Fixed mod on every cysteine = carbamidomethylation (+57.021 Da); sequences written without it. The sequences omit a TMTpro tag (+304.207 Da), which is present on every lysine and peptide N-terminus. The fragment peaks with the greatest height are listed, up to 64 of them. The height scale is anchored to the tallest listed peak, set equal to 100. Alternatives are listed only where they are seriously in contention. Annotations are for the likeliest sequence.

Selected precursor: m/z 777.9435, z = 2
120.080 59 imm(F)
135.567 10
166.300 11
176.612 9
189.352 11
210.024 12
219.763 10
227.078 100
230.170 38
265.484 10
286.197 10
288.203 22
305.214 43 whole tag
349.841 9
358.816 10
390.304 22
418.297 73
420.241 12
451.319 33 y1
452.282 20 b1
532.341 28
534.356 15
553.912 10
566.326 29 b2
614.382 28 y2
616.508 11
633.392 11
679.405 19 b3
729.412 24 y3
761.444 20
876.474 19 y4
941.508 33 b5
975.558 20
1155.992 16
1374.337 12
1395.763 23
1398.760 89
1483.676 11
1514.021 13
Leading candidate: FNLFDYK, 99%
Modifications: only the fixed ones
Formula: C63[13C]14H113N11[15N]4O18
Calculated mass: 1553.8739 Da
Explained intensity: 32%
Backbone bonds with an ion: 6 of 6
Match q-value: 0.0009

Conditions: Enzyme used for proteolysis: trypsin. The mass spectrometer was Orbitrap Exploris 480. Fragment m/z values are singly charged equivalents where a charge could be assigned, and as recorded otherwise.